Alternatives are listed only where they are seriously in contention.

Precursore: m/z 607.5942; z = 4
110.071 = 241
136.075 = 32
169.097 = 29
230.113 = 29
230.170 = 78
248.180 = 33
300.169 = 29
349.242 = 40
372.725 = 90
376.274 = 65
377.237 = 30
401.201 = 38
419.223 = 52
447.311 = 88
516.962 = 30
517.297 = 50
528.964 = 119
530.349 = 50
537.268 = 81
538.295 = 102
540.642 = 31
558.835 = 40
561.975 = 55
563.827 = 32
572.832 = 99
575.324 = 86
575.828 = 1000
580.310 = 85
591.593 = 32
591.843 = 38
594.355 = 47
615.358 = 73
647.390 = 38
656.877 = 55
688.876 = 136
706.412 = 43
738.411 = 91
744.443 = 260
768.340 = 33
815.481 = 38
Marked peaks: 376.27 [y1], 647.39 [y4], 744.44 [y5], 372.73 [y5^2+], 815.48 [y6], 615.36 [b7^2+], 688.88 [b8^2+], 738.41 [b9^2+], 538.30 [b10^3+], 561.98 [b11^3+], 517.30 [y8-H2O^2+], 591.59 [parent-CH4SO^4+], 110.07 [imm(H)], 230.17 [intact tag], 591.84 [parent-CH4SO^4+ isotope]
Peptide matches: {"[TMT6plex]-EK[TMT6plex]EVDAVM[Oxidation]VHAPAAEK[TMT6plex]": "90%"}
Modified residues: a TMT 6/10/11-plex tag on the N-terminus, a TMT 6/10/11-plex tag on K2, oxidation on M8 and a TMT 6/10/11-plex tag on K16; Source protein: ABC transporter substrate-binding protein (DQK91_15525, A0A6P1ZGX9); Protein's organism: Oceanidesulfovibrio marinus; Precursor neutral mass: 2426.348 Da

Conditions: This sample is of Oceanidesulfovibrio marinus origin. The sample: run type: fraction series; strain: CS1; material: cells. Protein digestion was performed with trypsin. Data were collected with HCD fragmentation on Q Exactive Plus.